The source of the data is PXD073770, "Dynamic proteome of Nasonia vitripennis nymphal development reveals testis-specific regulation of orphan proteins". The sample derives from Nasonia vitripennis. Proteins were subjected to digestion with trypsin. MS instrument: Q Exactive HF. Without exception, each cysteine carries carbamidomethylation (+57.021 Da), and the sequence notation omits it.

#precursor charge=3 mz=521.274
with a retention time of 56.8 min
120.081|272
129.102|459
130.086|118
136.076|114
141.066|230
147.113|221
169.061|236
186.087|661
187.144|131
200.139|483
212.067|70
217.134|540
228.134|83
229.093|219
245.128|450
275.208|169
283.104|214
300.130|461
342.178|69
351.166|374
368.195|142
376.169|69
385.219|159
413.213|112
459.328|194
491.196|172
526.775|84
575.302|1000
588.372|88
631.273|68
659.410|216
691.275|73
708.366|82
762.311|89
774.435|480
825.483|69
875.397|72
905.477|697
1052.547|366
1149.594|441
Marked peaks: 147.113 is y1, 275.208 is y2, 459.328 is y4, 588.372 is y5, 659.410 is y6, 774.435 is y7, 905.477 is y8, 1052.547 is y9, 526.775 is y9++, 1149.594 is y10, 575.302 is y10++, 186.087 is b2, 300.130 is b3, 413.213 is b4, 129.102 is y1-H2O, 130.086 is y1-NH3, 169.061 is b2-NH3, 283.104 is b3-NH3, 385.219 is a4, 200.139 is internal-NI-CO, 217.134 is internal-PF-CO, 228.134 is internal-NI, 229.093 is internal-NN, 245.128 is internal-PF, 342.178 is internal-NNI, 376.169 is internal-PFM, 491.196 is internal-PFMD, 691.275 is internal-PFMDAE, 120.081 is imm(F)
Sequence: ANNIPFMDAEALKK
Chance of being right: 99%
PTMs: none
Molecular formula: C69H112N18O21S
Matched intensity: 86%
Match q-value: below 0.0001
From protein: Large ribosomal subunit protein uL1 (100115429, A0A7M7GFF0)
Residues: 79-92
Species: Nasonia vitripennis
Precursor neutral mass: 1560.800 Da
Order taken from the database: A1-N2, A11-L12